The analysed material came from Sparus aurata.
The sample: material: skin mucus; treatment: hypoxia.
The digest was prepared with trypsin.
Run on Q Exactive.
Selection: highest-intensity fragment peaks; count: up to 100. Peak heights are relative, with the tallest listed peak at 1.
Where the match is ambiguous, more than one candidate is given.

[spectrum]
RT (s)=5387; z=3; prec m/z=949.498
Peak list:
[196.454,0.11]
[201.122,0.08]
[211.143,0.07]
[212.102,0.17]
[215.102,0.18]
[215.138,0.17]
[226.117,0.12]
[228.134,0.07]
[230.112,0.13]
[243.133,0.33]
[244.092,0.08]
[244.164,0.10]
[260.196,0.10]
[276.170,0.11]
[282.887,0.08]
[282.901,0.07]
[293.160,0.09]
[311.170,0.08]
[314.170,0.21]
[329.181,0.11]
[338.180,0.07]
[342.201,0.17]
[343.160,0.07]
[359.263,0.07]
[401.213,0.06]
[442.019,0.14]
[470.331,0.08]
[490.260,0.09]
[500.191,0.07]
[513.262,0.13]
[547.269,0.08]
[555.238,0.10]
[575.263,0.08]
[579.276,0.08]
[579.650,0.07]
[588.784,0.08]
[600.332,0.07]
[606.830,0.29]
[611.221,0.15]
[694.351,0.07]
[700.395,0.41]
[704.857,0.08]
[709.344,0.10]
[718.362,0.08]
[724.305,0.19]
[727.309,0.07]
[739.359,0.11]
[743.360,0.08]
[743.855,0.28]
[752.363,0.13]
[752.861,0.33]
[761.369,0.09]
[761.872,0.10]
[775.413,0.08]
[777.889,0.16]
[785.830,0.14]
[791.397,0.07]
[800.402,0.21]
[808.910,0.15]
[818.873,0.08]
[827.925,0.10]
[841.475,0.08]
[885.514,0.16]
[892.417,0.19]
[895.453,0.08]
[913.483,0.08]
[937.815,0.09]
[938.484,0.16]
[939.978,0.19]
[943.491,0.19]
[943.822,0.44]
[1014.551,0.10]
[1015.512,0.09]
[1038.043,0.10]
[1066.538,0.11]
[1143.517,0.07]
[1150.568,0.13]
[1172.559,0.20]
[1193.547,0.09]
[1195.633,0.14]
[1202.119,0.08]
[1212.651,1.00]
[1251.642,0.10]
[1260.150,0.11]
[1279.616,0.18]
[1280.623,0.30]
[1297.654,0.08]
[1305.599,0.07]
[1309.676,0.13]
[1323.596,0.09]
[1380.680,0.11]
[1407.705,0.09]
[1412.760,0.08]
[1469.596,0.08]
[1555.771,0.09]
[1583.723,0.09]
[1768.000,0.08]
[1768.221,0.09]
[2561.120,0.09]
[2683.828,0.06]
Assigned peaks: 490.260: y4, 700.395: y6 +PI, 885.514: y8 +GK, 1014.551: y9 +E, 1212.651: y11 +PT, 606.830: y11^2, 1412.760: y13 +SI, 775.413: y14^2 +H, 1038.043: y18^2, 1195.633: y21^2 +DTV, 230.112: b2 +QT, 329.181: b3 +V, 1297.654: b11, 761.369: b13^2 +HS, 212.102: b2-18, 311.170: b3-18, 555.238: b5-17, 892.417: b8-17, 1279.616: b11-18, 1280.623: b11-17, 709.344: b12-17^2, 752.363: b13-18^2, 752.861: b13-17^2, 808.910: b14-18^2, 943.491: p-18^3, 943.822: p-17^3, 338.180: internal-TVH, 343.160: internal-VQD, 513.262: internal-PTEGK, 761.872: b13^2 isotope
Best match: QTVQDTVHIFQHSIPTEGKPITNQK
ID confidence: 0.99
PTMs: none
Calculated mass: 2845.4723 Da
Share of listed intensity explained: 42%
Bonds covered: 12 of 24
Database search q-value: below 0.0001
Species: Sparus aurata
Residues whose order the peaks leave open: Q1-T2, D5-V7, H8-Q11, P15-T16, G18-K19, P20-I21, T22-K25